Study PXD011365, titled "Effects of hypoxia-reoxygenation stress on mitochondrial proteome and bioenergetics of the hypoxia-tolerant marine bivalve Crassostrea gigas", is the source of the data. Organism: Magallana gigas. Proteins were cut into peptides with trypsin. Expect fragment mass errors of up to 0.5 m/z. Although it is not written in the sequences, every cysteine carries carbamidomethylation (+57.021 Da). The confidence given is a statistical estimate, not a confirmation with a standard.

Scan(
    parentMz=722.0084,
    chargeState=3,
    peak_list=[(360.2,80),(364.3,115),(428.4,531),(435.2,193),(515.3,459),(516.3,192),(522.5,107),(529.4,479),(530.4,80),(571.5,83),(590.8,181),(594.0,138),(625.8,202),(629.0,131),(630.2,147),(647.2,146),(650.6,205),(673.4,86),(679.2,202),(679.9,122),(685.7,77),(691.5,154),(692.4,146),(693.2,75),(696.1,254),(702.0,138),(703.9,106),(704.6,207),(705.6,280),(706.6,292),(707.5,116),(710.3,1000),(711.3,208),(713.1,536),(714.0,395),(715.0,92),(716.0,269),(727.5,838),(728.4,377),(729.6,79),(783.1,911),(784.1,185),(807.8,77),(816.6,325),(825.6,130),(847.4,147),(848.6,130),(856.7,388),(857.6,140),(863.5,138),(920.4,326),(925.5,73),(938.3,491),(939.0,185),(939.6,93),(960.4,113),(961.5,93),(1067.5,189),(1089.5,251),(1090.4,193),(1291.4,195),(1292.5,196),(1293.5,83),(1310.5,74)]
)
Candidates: {"ECYFHQLESDKPDLNLR": "confident"}
Mods: only the fixed ones | Precursor mass error: -1.0 ppm | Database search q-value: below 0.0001 | Neutral mass: 2163.003 Da | Residues whose order the peaks leave open: H5-Q6, S9-D10, L14-N15, L16-R17
Fragment assignments:
* 515.3 = y4
* 630.2 = y5
* 727.5 = y6
* 364.3 = y6++
* 428.4 = y7++
* 529.4 = y9++
* 594.0 = y10++
* 650.6 = y11++
* 783.1 = y13++
* 522.5 = y13+++
* 856.7 = y14++
* 571.5 = y14+++
* 938.3 = y15++
* 625.8 = y15+++
* 679.2 = y16+++
* 825.6 = b13++
* 939.0 = b15++
* 435.2 = b3-H2O
* 960.4 = b7-H2O
* 1089.5 = b8-H2O
* 816.6 = b13-H2O++
* 710.3 = b11-H2O++ or y6-NH3
* 847.4 = y14-H2O++ or b6-H2O
* 716.0 = precursor-H2O+++
* 516.3 = y4 isotope
* 728.4 = y6 isotope
* 1090.4 = b8-H2O isotope